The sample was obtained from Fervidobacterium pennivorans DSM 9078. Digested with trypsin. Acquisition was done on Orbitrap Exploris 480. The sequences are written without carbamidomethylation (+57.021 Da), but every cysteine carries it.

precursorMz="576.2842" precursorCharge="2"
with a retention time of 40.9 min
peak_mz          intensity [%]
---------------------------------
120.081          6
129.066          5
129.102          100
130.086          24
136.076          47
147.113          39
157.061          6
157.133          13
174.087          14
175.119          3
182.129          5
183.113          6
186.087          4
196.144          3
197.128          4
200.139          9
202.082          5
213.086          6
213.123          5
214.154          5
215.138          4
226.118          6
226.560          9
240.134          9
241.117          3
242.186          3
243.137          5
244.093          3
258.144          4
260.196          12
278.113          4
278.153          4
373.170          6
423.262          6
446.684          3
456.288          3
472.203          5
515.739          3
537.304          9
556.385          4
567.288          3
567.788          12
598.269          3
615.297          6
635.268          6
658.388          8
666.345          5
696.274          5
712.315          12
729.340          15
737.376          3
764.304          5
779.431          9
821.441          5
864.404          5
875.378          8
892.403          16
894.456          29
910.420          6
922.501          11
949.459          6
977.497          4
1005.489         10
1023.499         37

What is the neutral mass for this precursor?
(m/z − 1.00728) × 2 = 1150.554 Da.

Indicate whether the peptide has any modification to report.
The answer is no.

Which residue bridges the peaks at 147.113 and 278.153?
A gap of 131.040 fits methionine (M), residue mass 131.040.

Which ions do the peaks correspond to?
147.113 y1 +K | 278.153 y2 +M | 696.274 y6 | 910.420 y8 +TL | 1023.499 y9 +I | 456.288 b4 | 129.102 y1-H2O | 130.086 y1-NH3 | 892.403 y8-H2O | 1005.489 y9-H2O | 214.154 a2 | 567.288 parent-H2O^2

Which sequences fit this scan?
QITLTDSDMK
Estimated probability: 0.99
Lower-ranked matches: none
Apparently also in the isolation window: KEDLENYLK (2+, m/z 576.30): 258.144 b2 | 260.196 y2 | 373.170 b3 | 423.262 y3 | 537.304 y4 | 615.297 b5 | 666.345 y5 | 729.340 b6 | 779.431 y6 | 894.456 y7